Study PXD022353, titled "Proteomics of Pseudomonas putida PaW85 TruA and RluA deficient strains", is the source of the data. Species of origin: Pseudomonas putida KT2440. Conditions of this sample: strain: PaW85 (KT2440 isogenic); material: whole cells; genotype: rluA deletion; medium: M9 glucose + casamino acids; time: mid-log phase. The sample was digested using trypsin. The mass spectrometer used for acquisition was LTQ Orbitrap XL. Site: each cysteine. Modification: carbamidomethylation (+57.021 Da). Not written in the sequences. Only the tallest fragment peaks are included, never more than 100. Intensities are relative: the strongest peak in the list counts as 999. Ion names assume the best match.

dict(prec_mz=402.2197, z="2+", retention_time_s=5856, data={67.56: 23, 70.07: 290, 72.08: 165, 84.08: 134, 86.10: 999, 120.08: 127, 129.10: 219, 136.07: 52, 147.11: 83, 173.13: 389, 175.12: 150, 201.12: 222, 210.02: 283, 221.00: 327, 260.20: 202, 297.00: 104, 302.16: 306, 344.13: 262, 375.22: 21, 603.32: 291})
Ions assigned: 147.11 [y1 +K]; 260.20 [y2 +L]; 375.22 [y3 +D]; 603.32 [y5 +PM]; 302.16 [y5++]; 201.12 [b2 +LS]; 129.10 [y1-H2O]; 173.13 [a2]; 344.13 [int. PMD]; 70.07 [imm. P]; 84.08 [imm. K-NH3]; 86.10 [imm. L/I]
Match: LSPMDLK (0.90); LSPMDIK (0.05)
I/L variants: identical fragment masses.
Modified residues: none; Chemical formula: C35H62N8O11S; Bond coverage: 4 of 6; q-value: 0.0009; From protein: ADP/GDP-polyphosphate phosphotransferase (ppkB, Q88PY6); Species: Pseudomonas putida; Measured neutral mass: 802.425 Da